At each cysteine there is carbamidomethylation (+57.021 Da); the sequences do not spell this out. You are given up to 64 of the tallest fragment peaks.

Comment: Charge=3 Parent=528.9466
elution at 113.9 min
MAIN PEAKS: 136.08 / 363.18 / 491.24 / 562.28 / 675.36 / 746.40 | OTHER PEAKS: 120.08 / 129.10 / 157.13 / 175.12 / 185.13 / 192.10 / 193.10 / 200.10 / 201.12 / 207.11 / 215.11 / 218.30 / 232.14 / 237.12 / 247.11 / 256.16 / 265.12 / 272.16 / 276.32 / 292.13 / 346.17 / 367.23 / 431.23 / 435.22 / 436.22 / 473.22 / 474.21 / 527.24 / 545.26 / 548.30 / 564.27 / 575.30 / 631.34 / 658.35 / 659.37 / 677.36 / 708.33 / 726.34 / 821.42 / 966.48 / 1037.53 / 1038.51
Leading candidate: YTVAIAGYALAQMGR [99%]
Precursor mass error: +3.1 ppm; Intensity explained: 84%; Bonds covered: 11 of 14; Taxon: Homo sapiens; Measured neutral mass: 1583.818 Da; Termini: one end was not made by the enzyme
Peak assignments: imm Y = 136.08, internal AI-28 = 157.13, y1 = 175.12, internal AI = 185.13, internal AQ = 200.10, internal TV = 201.12, y2-17 = 215.11, y2 = 232.14, a2 = 237.12, b2-18 = 247.11, internal AIA = 256.16, b2 = 265.12, internal TVA = 272.16, internal AGY = 292.13, b3-18 = 346.17, y3 = 363.18, b4 = 435.22, y4-17 = 474.21, y4 = 491.24, b5 = 548.30, y5 = 562.28, b7-18 = 658.35, y6 = 675.36, y7 = 746.40, b8-18 = 821.42, y9 = 966.48, y10 = 1037.53

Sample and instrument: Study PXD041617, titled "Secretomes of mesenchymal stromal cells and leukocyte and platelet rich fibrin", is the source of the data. Sample origin: Homo sapiens. Recorded for this sample: material: L-PRF conditioned medium; extract: conditioned medium, 3 kDa ultrafiltration. Peptides were generated by digestion with trypsin. Fragmentation by HCD; spectra measured on LTQ Orbitrap Elite.